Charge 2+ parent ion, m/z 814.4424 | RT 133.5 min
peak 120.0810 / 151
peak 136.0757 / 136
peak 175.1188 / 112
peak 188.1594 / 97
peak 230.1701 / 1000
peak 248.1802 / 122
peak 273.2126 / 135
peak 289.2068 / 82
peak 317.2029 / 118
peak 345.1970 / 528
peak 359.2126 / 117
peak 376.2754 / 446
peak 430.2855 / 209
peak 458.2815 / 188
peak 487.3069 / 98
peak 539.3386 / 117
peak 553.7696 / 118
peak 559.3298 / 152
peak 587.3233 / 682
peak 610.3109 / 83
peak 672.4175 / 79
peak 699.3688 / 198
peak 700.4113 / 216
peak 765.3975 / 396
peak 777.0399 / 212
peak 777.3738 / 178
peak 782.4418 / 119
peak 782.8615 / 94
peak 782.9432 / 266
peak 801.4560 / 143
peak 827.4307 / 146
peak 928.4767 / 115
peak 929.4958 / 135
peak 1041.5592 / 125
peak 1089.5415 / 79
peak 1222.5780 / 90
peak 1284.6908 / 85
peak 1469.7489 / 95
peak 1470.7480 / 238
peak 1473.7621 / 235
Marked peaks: y1 = 376.2754, y2 = 539.3386, y3 = 699.3688, y4 = 827.4307, y5 = 928.4767, y6 = 1041.5592, b1 = 345.1970, b2 = 458.2815, b3 = 587.3233, b4 = 700.4113, b5 = 801.4560, b7 = 1089.5415, a1 = 317.2029, a2 = 430.2855, a3 = 559.3298, imm. Y = 136.0757, cleaved tag = 230.1701
Leading candidate: (+229.16)-DLELTQC(+57.02)YK(+229.16) (very high)
Modified residues: a TMT 6/10/11-plex tag on the N-terminus, carbamidomethylation on C7 and a TMT 6/10/11-plex tag on K9 | Elemental formula: C66[13C]8H120N14[15N]2O22S | Mass error: +0.6 ppm | Backbone bonds with an ion: 8 of 8 | Source protein: A-kinase anchor protein 9 (AKAP9, Q99996) | Position in protein: 2512-2520 | Order taken from the database: none

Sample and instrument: The biological material was derived from Homo sapiens. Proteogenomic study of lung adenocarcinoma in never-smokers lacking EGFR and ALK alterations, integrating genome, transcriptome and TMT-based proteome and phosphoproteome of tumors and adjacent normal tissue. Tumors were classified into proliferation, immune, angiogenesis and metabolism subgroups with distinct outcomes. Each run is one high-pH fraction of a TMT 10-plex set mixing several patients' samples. Conditions of this sample: material: lung tissue; clinical group: never-smoker lung adenocarcinoma without EGFR or ALK alteration; extract: tryptic peptides, high-pH reversed-phase fraction, global proteome; fraction: 10. The sample was digested using trypsin. Fragmentation: HCD; instrument: Q Exactive.